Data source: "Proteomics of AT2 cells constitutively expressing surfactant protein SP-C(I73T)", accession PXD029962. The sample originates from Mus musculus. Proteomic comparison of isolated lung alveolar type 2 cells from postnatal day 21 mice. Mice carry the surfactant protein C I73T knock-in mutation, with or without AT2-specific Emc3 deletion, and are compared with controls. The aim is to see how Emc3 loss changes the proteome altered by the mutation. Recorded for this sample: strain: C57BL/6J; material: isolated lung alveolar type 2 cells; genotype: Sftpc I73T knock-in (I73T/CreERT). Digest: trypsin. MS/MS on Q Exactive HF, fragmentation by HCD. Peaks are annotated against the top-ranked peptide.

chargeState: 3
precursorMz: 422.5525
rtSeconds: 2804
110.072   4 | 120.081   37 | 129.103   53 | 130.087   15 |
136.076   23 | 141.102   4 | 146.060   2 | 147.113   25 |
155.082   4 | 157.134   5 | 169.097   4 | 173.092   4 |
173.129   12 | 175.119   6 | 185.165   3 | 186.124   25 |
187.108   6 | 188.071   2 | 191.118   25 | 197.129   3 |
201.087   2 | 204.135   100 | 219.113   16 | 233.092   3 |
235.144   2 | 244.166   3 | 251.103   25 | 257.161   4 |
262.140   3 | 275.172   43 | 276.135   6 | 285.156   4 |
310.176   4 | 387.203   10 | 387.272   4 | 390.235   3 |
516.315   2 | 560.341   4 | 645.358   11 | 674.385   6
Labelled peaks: {"129.103": "y1-H2O", "130.087": "y1-NH3", "136.076": "imm. Y", "147.113": "y1", "187.108": "y3-NH3^2", "251.103": "a2", "262.140": "y2", "285.156": "internal LNG", "390.235": "y3", "560.341": "y5", "674.385": "y6"}
Best candidate: DYEALNGLKDK (confident, 99%)
PTMs: none
Elemental formula: C55H88N14O20
Calculated mass: 1264.6299 Da
Error: +4.5 ppm
Bonds covered: 5 of 10
Stretches of unproven order: D1-L5, G7-L8